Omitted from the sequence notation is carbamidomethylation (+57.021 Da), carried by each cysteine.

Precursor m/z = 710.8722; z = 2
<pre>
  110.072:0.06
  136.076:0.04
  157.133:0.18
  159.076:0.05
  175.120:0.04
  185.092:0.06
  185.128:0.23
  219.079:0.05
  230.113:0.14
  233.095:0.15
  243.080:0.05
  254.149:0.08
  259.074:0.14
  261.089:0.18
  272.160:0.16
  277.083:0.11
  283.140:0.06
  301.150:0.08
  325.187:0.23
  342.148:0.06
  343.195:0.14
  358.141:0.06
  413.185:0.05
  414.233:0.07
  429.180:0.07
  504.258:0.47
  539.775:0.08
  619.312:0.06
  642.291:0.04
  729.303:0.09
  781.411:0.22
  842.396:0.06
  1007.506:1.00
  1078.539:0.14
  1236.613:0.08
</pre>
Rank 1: ALSAAPEGPHMAIR
Match probability: 90%
Alternative assignments: n/a
Elemental formula: C61H101N19O18S
Calculated mass: 1419.7293 Da
Precursor mass error: +0.4 ppm
Share of listed intensity explained: 70%
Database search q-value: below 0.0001
Order not fixed by the main ion series: A1-L2, P6-E7, G8-I13
Peak identities:
imm H	110.072
a2+	157.133
int SA	159.076
y1+	175.120
b2+	185.128
int SAA	230.113
b3-H2O+	254.149
b3+	272.160
b4-H2O+	325.187
b4+	343.195
b5+	414.233
y9++	504.258
y10++	539.775
y7+	781.411
y9+	1007.506
y10+	1078.539
y12+	1236.613

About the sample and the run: Taxonomy: Caulobacter vibrioides. The sample: strain: NA1000 derivative; material: cells; extract: anti-FLAG co-immunoprecipitation after formaldehyde crosslinking. Protease: trypsin. For these measurements the instrument was Q Exactive Plus and fragmentation was done by HCD.